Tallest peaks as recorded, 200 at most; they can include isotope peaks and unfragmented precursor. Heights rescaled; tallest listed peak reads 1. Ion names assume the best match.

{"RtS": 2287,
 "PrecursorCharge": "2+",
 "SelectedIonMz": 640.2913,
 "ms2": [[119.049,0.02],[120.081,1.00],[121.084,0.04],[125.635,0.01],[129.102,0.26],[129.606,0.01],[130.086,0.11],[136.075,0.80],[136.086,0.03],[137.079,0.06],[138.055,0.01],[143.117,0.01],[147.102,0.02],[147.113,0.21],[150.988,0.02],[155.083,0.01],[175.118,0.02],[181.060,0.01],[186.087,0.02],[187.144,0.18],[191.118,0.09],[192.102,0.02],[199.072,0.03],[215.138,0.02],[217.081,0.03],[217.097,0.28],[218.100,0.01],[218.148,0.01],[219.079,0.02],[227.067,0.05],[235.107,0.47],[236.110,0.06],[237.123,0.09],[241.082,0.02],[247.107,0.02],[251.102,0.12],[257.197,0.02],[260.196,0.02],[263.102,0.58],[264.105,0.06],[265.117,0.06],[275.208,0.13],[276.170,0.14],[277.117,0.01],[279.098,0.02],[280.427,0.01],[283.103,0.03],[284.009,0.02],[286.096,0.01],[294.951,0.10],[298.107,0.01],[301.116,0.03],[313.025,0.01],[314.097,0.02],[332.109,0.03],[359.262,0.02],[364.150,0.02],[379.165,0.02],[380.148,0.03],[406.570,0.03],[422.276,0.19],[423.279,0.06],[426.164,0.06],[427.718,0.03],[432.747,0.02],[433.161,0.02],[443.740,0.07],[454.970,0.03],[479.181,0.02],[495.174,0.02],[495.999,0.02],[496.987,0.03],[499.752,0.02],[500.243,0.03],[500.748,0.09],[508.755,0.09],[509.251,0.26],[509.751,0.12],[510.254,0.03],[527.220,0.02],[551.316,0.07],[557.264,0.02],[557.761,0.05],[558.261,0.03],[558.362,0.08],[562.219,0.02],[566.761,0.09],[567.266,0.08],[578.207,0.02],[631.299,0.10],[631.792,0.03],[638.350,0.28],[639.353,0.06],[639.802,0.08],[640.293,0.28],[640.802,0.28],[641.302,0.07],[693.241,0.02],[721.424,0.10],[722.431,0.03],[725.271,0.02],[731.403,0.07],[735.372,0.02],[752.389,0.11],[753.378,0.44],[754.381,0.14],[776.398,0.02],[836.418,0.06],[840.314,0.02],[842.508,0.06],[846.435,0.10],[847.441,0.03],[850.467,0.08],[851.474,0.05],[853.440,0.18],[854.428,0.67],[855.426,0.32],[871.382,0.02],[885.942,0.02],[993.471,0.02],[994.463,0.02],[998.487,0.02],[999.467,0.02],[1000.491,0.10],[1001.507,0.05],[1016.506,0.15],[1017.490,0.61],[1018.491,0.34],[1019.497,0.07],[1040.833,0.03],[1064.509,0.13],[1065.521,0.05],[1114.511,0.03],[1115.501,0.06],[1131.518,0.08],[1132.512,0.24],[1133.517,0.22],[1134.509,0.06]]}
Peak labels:
147.11 → y1
275.21 → y2
422.28 → y3
551.32 → y4
638.35 → y5
753.38 → y6
854.43 → y7
427.72 → y7^2
1017.49 → y8
509.25 → y8^2
1132.51 → y9
566.76 → y9^2
263.10 → b2
426.16 → b3
527.22 → b4
129.10 → y1-H2O
130.09 → y1-NH3
257.20 → y2-H2O
735.37 → y6-H2O
836.42 → y7-H2O
999.47 → y8-H2O
500.24 → y8-H2O^2
1114.51 → y9-H2O
1115.50 → y9-NH3
557.76 → y9-H2O^2
840.31 → b7-H2O
235.11 → a2
631.30 → parent-H2O^2
640.29 → parent^2
199.07 → internal TN[Deamidated]-H2O
217.08 → internal TN[Deamidated]
237.12 → internal YT-CO
247.11 → internal YT-H2O
251.10 → internal DY-CO
265.12 → internal YT
276.17 → internal FK
277.12 → internal EF
279.10 → internal DY
314.10 → internal N[Deamidated]SE-H2O
332.11 → internal N[Deamidated]SE
364.15 → internal SEF
380.15 → internal DYT
479.18 → internal N[Deamidated]SEF
495.17 → internal DYTN[Deamidated]
120.08 → F immonium
136.08 → Y immonium
121.08 → F immonium isotope
137.08 → Y immonium isotope
236.11 → a2 isotope
264.11 → b2 isotope
423.28 → y3 isotope
509.75 → y8^2 isotope
510.25 → y8^2 2nd isotope
558.26 → y9-H2O^2 isotope
567.27 → y9^2 isotope
639.35 → y5 isotope
754.38 → y6 isotope
855.43 → y7 isotope
1018.49 → y8 isotope
1019.50 → y8 2nd isotope
1133.52 → y9 isotope
Peptide: FDYTN[Deamidated]SEFKK
Confidence in the match: 0.90
Formula: C59H82N12O20
Precursor mass error: -6.9 ppm
Precursor neutral mass: 1278.568 Da
Order not shown by the fragments: none

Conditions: This one is from Homo sapiens. Peptides were generated by digestion with trypsin. For these spectra the fragmentation method was HCD.